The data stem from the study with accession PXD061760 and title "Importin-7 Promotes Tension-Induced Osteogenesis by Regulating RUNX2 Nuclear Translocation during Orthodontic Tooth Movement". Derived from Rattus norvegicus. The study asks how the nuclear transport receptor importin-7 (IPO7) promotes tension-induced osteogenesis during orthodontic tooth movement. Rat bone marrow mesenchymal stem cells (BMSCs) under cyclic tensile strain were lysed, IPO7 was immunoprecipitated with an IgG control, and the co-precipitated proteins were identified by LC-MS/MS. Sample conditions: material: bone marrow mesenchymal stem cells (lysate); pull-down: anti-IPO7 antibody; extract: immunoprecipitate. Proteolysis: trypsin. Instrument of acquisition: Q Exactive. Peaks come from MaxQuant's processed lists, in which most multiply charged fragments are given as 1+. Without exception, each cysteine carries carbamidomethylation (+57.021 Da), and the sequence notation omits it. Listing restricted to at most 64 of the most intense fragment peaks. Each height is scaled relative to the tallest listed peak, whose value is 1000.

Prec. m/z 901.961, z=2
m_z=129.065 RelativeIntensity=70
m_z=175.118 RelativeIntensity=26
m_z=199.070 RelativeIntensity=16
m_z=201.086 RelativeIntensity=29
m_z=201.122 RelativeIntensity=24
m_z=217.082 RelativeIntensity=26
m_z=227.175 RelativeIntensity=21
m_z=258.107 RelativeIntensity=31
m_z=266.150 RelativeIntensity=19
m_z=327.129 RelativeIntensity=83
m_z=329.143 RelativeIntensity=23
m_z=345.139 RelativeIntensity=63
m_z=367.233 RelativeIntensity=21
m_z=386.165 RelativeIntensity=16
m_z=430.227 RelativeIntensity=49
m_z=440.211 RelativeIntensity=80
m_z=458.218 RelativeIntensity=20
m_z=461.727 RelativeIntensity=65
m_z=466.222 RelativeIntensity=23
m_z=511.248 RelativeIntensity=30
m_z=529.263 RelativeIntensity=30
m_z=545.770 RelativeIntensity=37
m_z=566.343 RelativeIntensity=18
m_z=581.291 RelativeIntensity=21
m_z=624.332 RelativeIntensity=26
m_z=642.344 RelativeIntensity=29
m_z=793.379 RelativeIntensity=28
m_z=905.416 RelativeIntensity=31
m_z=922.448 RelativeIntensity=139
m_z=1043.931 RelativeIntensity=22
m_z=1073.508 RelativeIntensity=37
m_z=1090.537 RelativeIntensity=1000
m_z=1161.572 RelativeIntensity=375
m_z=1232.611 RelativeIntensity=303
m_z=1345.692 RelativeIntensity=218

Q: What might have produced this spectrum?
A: GAESILAAPAPQQHQER
Match confidence: secure

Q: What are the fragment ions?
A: 129.07 [b2], 175.12 [y1], 199.07 [internal-ES-18], 201.09 [internal-AE], 201.12 [internal-SI], 217.08 [internal-ES], 227.18 [internal-IL], 258.11 [b3], 266.15 [internal-PAP], 327.13 [b4-18], 345.14 [b4], 430.23 [a5], 440.21 [b5-18], 458.22 [b5], 545.77 [y9^2], 581.29 [y10^2], 624.33 [b7-18], 642.34 [b7], 905.42 [y7-17], 922.45 [y7], 1073.51 [y9-17], 1090.54 [y9], 1161.57 [y10], 1232.61 [y11], 1345.69 [y12]